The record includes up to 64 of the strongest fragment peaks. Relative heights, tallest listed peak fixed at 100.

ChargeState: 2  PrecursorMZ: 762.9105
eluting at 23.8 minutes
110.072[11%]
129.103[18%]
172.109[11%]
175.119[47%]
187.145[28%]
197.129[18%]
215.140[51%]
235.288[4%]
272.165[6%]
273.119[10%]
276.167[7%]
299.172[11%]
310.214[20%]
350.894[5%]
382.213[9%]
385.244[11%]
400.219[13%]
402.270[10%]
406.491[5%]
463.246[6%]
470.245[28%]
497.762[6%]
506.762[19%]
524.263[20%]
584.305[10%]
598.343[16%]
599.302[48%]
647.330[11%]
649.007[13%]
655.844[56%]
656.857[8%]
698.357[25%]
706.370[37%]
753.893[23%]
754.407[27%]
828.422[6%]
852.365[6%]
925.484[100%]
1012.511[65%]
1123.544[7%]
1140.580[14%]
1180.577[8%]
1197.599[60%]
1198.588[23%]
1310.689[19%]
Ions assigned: y1 (175.119), y2 (276.167), y4 (470.245), y5 (598.343), y8 (925.484), y8++ (463.246), y9 (1012.511), y9++ (506.762), y10 (1140.580), y11 (1197.599), y11++ (599.302), y12 (1310.689), y12++ (655.844), y13++ (706.370), b2 (215.140), b4 (385.244), y9-H2O++ (497.762), y10-NH3 (1123.544), y11-NH3 (1180.577), y12-NH3++ (647.330), b2-H2O (197.129), b3-H2O (310.214), a2 (187.145), internal GQS (273.119), internal IGQ (299.172), internal TIGQ (400.219), imm H (110.072)
First choice: ITIGQSPTEKGHTR
Reliability: high, 99%
Next best: none
Mods: none
Elemental formula: C64H109N21O22
Precursor error: +0.6 ppm
Matched intensity: 76%
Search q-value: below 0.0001
Observed mass: 1523.806 Da

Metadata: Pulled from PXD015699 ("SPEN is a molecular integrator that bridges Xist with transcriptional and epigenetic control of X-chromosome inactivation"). Taxon: Mus musculus. Recorded for this sample: material: nuclear extract; extract: GFP-trap immunoprecipitate. Proteolytic enzyme: trypsin. Recorded with HCD fragmentation (instrument: Q Exactive HF-X).